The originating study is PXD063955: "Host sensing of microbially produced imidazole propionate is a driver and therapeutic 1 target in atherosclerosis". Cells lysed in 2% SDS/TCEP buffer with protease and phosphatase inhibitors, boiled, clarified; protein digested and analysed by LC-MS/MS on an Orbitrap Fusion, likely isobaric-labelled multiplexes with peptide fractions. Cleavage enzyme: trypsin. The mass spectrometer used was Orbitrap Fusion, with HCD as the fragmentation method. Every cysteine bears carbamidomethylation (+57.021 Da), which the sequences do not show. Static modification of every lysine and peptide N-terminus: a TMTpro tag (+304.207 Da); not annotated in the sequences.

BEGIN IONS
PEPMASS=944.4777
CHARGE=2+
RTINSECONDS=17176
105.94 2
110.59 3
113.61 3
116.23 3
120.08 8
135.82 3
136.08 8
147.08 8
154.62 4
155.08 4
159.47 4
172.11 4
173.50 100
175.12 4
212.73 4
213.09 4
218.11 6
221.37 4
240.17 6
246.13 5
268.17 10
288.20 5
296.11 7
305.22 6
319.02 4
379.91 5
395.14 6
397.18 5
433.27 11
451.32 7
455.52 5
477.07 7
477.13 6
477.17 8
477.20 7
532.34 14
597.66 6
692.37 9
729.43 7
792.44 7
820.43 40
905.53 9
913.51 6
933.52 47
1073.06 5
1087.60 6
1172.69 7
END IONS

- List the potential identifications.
  QVCQLPGLFCYAQ [99%]

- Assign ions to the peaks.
  120.08 is immonium F, 136.08 is immonium Y, 147.08 is y1, 218.11 is y2, 268.17 is internal-LPG, 305.22 is intact tag, 395.14 is internal-CYA, 433.27 is b1, 532.34 is b2, 692.37 is b3, 792.44 is a4, 820.43 is b4, 905.53 is a5, 933.52 is b5, 1087.60 is b7

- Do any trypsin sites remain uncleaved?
  It has none.

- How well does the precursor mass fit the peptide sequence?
  Since the calculated m/z is 944.4745, the error works out to +3.4 ppm.